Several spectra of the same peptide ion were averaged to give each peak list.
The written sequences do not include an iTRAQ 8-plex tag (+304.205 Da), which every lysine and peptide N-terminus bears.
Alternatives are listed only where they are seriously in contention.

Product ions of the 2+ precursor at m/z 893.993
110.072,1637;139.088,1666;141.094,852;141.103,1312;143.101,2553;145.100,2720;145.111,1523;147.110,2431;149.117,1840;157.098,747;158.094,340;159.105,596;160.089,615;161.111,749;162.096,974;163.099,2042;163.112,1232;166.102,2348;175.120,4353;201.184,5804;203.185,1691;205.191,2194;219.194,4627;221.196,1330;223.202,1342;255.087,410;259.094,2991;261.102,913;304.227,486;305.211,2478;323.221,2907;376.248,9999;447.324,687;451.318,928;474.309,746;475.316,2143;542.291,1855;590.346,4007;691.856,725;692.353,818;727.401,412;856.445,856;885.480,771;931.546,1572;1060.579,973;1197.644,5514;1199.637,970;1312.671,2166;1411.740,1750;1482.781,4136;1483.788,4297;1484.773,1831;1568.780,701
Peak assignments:
376.248,b1
1197.644,y10
175.120,y1
590.346,b3
305.211,whole tag
1312.671,y11
475.316,b2
542.291,b7²⁺
1411.740,y12
110.072,Imm-H
931.546,y8
1060.579,y9
856.445,b5
692.353,b10-NH3²⁺
885.480,precursor-NH3²⁺
474.309,y4
691.856,b10-H2O²⁺
447.324,a2
727.401,b4
158.094,y1-NH3
Candidates, best first:
1. AVDHEINMVSLVR 0.99
Bonds covered: 8 of 12
Organism: Escherichia coli

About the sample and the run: organism=Escherichia coli. Method used for fragmentation: HCD.